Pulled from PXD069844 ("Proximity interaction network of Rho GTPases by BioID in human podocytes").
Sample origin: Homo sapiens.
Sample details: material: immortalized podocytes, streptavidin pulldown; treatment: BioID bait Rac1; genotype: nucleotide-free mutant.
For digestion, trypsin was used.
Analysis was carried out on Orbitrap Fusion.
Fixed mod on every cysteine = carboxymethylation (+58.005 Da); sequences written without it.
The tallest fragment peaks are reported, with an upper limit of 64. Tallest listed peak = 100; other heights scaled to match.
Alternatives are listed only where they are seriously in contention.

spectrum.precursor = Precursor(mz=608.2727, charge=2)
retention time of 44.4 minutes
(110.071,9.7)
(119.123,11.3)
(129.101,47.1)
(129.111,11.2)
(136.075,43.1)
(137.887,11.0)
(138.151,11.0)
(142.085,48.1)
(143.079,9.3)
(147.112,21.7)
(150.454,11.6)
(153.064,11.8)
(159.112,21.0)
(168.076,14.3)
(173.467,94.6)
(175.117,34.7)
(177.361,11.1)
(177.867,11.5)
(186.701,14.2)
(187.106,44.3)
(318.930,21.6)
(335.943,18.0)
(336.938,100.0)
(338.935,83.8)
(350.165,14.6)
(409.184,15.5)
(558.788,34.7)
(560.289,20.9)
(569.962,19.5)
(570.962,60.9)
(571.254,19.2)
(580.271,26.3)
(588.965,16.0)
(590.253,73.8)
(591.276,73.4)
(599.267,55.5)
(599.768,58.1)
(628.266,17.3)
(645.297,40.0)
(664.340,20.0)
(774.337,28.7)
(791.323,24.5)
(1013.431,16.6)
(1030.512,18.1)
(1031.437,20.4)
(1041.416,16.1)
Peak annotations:
175.117	y1 +R
645.297	y5
774.337	y6 +E
1031.437	y8 +QE
571.254	b4
628.266	b5 +G
791.323	b6 +Y
1041.416	b8 +YS
1013.431	y8-H2O
599.267	p-H2O^2+
599.768	p-NH3^2+
129.111	imm(R)
136.075	imm(Y)
Proposed sequence: (fo)-RQEEGYYSR
Chance of being right: 0.70